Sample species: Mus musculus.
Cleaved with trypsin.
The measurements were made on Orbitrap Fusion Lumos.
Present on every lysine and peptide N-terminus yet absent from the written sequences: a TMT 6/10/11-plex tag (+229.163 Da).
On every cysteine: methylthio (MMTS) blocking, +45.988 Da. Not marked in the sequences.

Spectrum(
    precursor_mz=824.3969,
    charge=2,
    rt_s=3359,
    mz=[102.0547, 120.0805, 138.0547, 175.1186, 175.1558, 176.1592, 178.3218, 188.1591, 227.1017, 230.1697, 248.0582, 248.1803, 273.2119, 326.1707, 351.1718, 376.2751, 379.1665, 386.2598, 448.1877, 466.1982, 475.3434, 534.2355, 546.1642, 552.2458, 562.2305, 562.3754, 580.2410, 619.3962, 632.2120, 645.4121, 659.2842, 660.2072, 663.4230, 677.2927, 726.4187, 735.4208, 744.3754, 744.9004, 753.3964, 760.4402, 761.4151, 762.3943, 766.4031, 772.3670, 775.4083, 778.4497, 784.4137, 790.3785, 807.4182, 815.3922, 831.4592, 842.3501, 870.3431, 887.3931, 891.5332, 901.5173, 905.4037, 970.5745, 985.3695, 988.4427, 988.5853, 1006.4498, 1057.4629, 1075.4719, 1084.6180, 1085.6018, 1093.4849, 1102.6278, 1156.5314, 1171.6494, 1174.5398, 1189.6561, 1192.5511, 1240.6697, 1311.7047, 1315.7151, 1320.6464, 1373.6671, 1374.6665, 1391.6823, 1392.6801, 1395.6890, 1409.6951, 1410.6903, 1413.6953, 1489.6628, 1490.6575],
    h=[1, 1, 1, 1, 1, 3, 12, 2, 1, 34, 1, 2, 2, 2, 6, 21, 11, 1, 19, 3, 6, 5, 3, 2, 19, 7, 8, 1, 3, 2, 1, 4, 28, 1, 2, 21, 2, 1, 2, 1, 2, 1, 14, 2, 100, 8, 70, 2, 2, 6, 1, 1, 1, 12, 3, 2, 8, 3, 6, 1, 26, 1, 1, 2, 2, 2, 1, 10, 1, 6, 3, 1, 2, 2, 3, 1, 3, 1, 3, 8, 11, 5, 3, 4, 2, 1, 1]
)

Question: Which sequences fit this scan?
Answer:
1. CS[+79.9663]NPLDTSVK: 0.99

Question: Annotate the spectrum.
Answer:
230.17 tag ion
326.17 PLD internal
351.17 a1
376.28 y1
379.17 b1
448.19 b2-98
475.34 y2
546.16 b2
562.23 b3-98
562.38 y3
632.21 a3
645.41 y4-18
659.28 b4-98
660.21 b3
663.42 y4
760.44 y5-18
772.37 b5-98
775.41 prec-98^2+
778.45 y5
815.39 prec-18^2+
842.35 a5
870.34 b5
887.39 b6-98
891.53 y6
970.57 y7-18
985.37 b6
988.44 b7-98
988.59 y7
1075.47 b8-98
1084.62 y8-18
1085.60 y8-17
1102.63 y8
1171.65 y9-98
1174.54 b9-98

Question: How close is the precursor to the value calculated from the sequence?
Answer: Calculated m/z: 824.3980; error: -1.4 ppm.

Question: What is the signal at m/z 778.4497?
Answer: You are looking at y5 at m/z 778.4497, which corresponds to the last 5 residues (DTSVK), charge 1+.